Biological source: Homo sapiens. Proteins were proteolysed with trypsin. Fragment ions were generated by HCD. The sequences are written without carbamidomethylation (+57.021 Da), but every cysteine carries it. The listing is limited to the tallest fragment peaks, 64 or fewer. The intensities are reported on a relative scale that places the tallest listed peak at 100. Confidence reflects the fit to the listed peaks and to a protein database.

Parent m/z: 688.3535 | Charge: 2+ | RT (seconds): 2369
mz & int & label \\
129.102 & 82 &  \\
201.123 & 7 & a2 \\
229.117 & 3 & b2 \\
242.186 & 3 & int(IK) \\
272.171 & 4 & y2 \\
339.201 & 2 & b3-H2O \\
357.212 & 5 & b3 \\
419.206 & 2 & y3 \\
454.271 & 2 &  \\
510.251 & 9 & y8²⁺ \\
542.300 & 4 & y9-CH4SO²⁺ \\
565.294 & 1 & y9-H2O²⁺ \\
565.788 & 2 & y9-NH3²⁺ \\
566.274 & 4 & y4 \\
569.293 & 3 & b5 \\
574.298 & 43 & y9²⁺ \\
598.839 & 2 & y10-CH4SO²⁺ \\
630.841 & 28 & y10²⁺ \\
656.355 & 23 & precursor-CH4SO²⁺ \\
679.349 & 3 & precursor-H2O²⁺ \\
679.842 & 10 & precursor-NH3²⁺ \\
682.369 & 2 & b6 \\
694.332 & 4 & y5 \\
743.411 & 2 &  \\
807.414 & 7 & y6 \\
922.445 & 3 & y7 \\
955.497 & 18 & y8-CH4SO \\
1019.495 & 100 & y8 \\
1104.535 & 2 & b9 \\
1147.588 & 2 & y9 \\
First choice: DIKPDLQFM(+15.99)PR (prob. 99%)
Precursor mass error: -3.0 ppm
Bonds covered: 9 of 10
Protein: Cadherin-8 (CDH8, P55286)
Position in protein: 699-709